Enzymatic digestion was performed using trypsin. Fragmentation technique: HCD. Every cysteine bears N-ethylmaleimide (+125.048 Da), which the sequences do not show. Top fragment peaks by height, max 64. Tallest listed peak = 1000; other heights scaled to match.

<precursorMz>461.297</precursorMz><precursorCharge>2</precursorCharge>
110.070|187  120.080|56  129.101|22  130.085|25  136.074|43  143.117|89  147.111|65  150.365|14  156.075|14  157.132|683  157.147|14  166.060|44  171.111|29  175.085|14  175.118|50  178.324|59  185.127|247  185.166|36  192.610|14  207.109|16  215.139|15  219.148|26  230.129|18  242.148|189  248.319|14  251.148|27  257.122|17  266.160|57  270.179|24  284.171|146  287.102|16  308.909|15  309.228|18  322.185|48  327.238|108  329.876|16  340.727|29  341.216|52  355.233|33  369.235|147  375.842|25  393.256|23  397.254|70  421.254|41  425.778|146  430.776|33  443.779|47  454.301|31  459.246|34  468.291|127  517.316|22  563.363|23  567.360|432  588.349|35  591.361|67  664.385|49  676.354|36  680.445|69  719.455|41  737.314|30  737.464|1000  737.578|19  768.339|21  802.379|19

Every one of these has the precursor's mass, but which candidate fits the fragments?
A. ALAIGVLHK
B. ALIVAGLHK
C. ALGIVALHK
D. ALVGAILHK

Candidate C. Tally of matched b and y ions: 7 for A, 7 for B, 14 for C and 8 for D.

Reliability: 0.99
Peaks accounted for:
| m/z | ion |
|---|---|
| 147.111 | y1 |
| 284.171 | y2 |
| 397.254 | y3 |
| 468.291 | y4 |
| 567.360 | y5 |
| 680.445 | y6 |
| 340.727 | y6++ |
| 737.464 | y7 |
| 369.235 | y7++ |
| 425.778 | y8++ |
| 185.127 | b2 |
| 242.148 | b3 |
| 355.233 | b4 |
| 454.301 | b5 |
| 129.101 | y1-H2O |
| 130.085 | y1-NH3 |
| 266.160 | y2-H2O |
| 157.132 | a2 |
| 327.238 | a4 |
| 143.117 | int. LG-CO |
| 171.111 | int. LG |
| 251.148 | int. LH |
| 270.179 | int. GIV |
| 322.185 | int. ALH |
| 341.216 | int. GIVA |
| 421.254 | int. VALH |
| 110.070 | imm H |